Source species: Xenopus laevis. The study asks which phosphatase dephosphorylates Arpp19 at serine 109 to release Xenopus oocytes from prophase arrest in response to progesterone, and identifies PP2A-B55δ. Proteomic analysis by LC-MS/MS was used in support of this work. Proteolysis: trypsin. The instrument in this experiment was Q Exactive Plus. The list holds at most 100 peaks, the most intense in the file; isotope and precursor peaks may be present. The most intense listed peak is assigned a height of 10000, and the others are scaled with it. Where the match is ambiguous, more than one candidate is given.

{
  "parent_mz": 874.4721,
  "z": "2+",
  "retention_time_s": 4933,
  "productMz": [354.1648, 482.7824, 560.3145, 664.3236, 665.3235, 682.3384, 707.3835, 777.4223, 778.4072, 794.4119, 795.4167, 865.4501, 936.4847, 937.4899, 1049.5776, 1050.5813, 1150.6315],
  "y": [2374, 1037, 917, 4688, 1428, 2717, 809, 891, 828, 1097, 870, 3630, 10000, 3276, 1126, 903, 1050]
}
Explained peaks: y6 (560.3145), y7 +F (707.3835), y8 +S (794.4119), y9 +A (865.4501), y10 +A (936.4847), y11 +I (1049.5776), y12 +T (1150.6315), b3-NH3 (354.1648), b6-NH3 (682.3384), y8 isotope (795.4167), y10 isotope (937.4899), y11 isotope (1050.5813)
Match: QIEINTIAASFGGLASR
ID confidence: 0.90
Also possible: none
Modified residues: none
Theoretical neutral mass: 1746.9264 Da
Cleavages seen: 7 of 16
Precursor neutral mass: 1746.930 Da
Order taken from the database: Q1-N5, G12-R17